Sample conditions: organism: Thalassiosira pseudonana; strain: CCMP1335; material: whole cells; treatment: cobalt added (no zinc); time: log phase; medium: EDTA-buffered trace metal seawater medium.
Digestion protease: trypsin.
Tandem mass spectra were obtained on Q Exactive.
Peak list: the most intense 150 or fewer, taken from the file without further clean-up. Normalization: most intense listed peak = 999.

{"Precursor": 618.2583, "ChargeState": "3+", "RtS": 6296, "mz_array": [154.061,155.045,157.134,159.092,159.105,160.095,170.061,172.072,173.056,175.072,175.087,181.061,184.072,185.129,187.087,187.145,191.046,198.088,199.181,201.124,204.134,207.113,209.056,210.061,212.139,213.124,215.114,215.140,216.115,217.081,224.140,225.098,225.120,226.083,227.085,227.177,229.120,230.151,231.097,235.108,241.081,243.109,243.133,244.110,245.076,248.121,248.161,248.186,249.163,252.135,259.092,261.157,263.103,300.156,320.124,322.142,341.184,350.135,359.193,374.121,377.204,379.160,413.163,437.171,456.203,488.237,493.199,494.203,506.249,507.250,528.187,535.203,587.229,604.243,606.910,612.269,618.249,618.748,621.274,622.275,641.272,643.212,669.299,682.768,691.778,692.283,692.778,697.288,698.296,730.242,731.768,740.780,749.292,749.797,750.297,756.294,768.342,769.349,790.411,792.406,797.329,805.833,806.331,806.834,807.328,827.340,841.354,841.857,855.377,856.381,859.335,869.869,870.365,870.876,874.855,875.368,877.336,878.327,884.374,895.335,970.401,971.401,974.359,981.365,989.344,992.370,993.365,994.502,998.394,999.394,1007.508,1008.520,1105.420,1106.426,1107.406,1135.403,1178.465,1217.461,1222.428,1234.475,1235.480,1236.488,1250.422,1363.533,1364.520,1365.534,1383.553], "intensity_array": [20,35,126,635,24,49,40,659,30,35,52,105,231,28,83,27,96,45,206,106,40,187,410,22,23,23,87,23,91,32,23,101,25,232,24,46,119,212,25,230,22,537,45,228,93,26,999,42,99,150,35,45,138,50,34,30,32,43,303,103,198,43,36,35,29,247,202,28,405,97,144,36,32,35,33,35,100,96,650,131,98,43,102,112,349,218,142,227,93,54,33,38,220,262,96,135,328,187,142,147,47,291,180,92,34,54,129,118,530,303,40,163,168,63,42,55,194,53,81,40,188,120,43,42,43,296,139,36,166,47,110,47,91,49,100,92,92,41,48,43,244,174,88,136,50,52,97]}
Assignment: NGALDFGWDSFDEETK plus a sodium ion in place of a proton (+21.982 Da), site not determined
Confidence: 0.90
Precursor neutral mass: 1851.753 Da
Ions assigned:
m/z 154.061: b2-H2O
m/z 155.045: b2-NH3
m/z 157.134: int AL-CO
m/z 159.092: imm(W)
m/z 160.095: imm(W) iso1
m/z 172.072: b2
m/z 185.129: int AL
m/z 201.124: int LD-CO
m/z 207.113: int SF-CO
m/z 215.114: a3
m/z 216.115: int GW-CO
m/z 217.081: int DE-CO
m/z 225.098: b3-H2O
m/z 226.083: b3-NH3
m/z 227.085: b3-NH3 iso1
m/z 229.120: int LD
m/z 230.151: y2-H2O
m/z 231.097: int ET
m/z 235.108: int SF
m/z 241.081: int EE-H2O
m/z 243.109: b3
m/z 244.110: int GW
m/z 245.076: int DE
m/z 248.161: y2
m/z 249.163: y2 iso1
m/z 259.092: int EE
m/z 263.103: int DF
m/z 300.156: int ALD
m/z 320.124: int DFG
m/z 350.135: int SFD
m/z 359.193: y3-H2O
m/z 374.121: int DEE
m/z 377.204: y3
m/z 488.237: y4-H2O
m/z 506.249: y4
m/z 507.250: y4 iso1
m/z 528.187: int FGWD(+21.98)
m/z 604.243: y5-NH3
m/z 621.274: y5
m/z 622.275: y5 iso1
m/z 682.768: y11-H2O++
m/z 691.778: y11++
m/z 692.283: y11++ iso1
m/z 692.778: y11++ iso2
m/z 740.780: y12-NH3++
m/z 749.292: y12++
m/z 749.797: y12++ iso1
m/z 750.297: y12++ iso2
m/z 768.342: y6
m/z 769.349: y6 iso1
m/z 797.329: y13-NH3++
m/z 805.833: y13++
m/z 806.331: y13++ iso1
m/z 806.834: y13++ iso2
m/z 807.328: y13++ iso3
m/z 841.354: y14++
m/z 841.857: y14++ iso1
m/z 855.377: y7
m/z 856.381: y7 iso1
m/z 869.869: y15++
m/z 870.365: y15++ iso1
m/z 970.401: a9
m/z 971.401: a9 iso1
m/z 974.359: y8-H2O
m/z 981.365: b9-NH3
m/z 992.370: y8
m/z 993.365: y8 iso1
m/z 998.394: b9
m/z 999.394: b9 iso1
m/z 1178.465: y9
m/z 1217.461: y10-H2O
m/z 1235.480: y10
m/z 1236.488: y10 iso1
m/z 1365.534: y11-NH3